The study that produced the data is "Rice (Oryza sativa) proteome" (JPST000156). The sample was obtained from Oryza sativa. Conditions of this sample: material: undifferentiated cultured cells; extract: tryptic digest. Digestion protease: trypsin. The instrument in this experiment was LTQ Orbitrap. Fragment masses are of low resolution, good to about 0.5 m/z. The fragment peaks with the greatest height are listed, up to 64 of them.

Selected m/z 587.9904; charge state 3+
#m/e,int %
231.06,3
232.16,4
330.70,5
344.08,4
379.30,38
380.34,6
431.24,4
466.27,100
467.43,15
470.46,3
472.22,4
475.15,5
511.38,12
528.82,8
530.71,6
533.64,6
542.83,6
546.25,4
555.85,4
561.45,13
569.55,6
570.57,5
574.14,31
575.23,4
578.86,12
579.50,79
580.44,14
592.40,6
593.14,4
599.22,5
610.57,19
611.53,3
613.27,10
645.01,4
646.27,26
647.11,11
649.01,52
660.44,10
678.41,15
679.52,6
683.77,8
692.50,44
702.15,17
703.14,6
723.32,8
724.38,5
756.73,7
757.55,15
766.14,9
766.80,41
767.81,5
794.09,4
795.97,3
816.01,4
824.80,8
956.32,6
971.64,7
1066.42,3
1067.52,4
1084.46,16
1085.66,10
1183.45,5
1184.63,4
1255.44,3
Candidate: MVDEVKPTALVLSFGR
Confidence in the match: confident, 99%
Modifications: none
Intensity explained: 72%
Bond coverage: 11 of 15
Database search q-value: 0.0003
From protein: PWWP domain-containing protein (OsJ_18835, B9FJJ1)
Position in protein: 755-770
Organism: Oryza sativa
Residues whose order the peaks leave open: D3-E4, P7-A9, G15-R16
What each peak is: 231.06 b2 | 232.16 y2 | 379.30 y3 | 380.34 y3 isotope | 466.27 y4 | 467.43 y4 isotope | 475.15 b4 | 511.38 y14+++ | 530.71 y10++ | 542.83 b10++ | 574.14 b5 | 575.23 b5 isotope | 579.50 y5 | 580.44 y5 isotope | 592.40 b11++ | 649.01 b12++ | 660.44 y6-H2O | 678.41 y6 | 679.52 y6 isotope | 683.77 b13-H2O++ or b13-NH3++ | 692.50 b13++ | 702.15 b6 | 703.14 b6 isotope | 766.14 b14++ | 766.80 y14++ | 816.01 y15++ | 971.64 b9 | 1067.52 b10-NH3 | 1084.46 b10 | 1085.66 b10 isotope | 1183.45 b11 | 1184.63 b11 isotope